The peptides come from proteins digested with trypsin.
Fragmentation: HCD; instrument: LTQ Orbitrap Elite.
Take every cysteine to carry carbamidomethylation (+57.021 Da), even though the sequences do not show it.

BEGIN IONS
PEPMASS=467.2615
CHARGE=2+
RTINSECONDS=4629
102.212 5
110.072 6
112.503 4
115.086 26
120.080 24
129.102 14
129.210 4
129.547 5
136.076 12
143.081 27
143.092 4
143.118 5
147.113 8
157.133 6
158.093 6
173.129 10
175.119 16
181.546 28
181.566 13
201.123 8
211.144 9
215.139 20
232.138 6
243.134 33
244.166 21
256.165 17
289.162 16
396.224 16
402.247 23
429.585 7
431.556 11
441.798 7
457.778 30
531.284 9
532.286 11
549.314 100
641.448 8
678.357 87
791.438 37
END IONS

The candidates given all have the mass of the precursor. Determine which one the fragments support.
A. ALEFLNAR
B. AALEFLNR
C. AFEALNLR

AALEFLNR, candidate B. A count of matched b and y ions gives 1 for A, 9 for B and 3 for C.

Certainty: 0.99
Fragment assignments: 115.086 (a_2), 120.080 (immonium F), 143.081 (b_2), 158.093 (y_1-NH3), 175.119 (y_1), 215.139 (internal LE-CO), 243.134 (internal LE), 256.165 (b_3), 289.162 (y_2), 396.224 (y_6^2), 402.247 (y_3), 549.314 (y_4), 678.357 (y_5), 791.438 (y_6)